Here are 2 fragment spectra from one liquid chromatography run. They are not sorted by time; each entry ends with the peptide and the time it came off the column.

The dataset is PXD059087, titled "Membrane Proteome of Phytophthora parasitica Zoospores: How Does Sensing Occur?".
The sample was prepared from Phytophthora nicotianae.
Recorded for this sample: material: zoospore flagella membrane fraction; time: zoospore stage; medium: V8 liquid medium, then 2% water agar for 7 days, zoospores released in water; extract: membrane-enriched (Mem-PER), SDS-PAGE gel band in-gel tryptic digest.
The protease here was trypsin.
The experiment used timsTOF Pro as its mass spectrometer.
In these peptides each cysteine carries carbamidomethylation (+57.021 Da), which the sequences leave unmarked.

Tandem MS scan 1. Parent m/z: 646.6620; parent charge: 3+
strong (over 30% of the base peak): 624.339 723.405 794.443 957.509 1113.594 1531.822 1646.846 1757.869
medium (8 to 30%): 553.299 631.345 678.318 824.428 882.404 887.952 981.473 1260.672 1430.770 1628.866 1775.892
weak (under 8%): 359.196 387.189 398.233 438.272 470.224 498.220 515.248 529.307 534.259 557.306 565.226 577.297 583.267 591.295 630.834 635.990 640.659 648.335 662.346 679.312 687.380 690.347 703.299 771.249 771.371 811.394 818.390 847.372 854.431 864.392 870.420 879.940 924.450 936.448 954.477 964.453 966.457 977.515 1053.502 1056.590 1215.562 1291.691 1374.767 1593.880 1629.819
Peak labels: 438.272 = y3+, 553.299 = y4+, 624.339 = y5+, 723.405 = y6+, 794.443 = y7+, 957.509 = y8+, 1056.590 = y9+, 1113.594 = y10+, 557.306 = y10++, 1260.672 = y11+, 630.834 = y11++, 687.380 = y12++, 1430.770 = y13+, 1531.822 = y14+, 1646.846 = y15+, 887.952 = y16++, 565.226 = b5+, 678.318 = b6+, 882.404 = b8+, 981.473 = b9+, 1215.562 = b11+, 1629.819 = y15-NH3+, 1757.869 = y16-NH3+, 864.392 = b8-H2O+, 964.453 = b9-NH3+, 640.659 = p-H2O+++, 387.189 = int. DTGL
Likeliest peptide: YQDTGLFGVYAVADKYK
Reliability: 0.99
Recorded at 31.6 min

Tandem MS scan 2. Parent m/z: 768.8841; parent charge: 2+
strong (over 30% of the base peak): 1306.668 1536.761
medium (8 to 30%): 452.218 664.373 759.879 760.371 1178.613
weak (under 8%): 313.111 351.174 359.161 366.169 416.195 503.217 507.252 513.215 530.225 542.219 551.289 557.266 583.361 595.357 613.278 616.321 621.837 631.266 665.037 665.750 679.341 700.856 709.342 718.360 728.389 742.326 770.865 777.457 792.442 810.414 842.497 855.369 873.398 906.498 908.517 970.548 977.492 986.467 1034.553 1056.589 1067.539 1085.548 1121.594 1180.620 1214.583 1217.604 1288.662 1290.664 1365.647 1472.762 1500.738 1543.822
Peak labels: 351.174 = y3+, 452.218 = y4+, 551.289 = y5+, 664.373 = y6+, 777.457 = y7+, 906.498 = y8+, 1034.553 = y10+, 1121.594 = y11+, 1178.613 = y12+, 1306.668 = y13+, 718.360 = y14++, 359.161 = b3+, 503.217 = b5+, 631.266 = b7+, 873.398 = b9+, 986.467 = b10+, 1085.548 = b11+, 842.497 = y8-CH4SO+, 1288.662 = y13-H2O+, 542.219 = b6-H2O+, 1067.539 = b11-H2O+, 759.879 = p-H2O++, 760.371 = p-NH3++, 1536.761 = p+
Likeliest peptide: TEQGSGAEILVTGM[Oxidation]K
Reliability: 0.99
Recorded at 18.3 min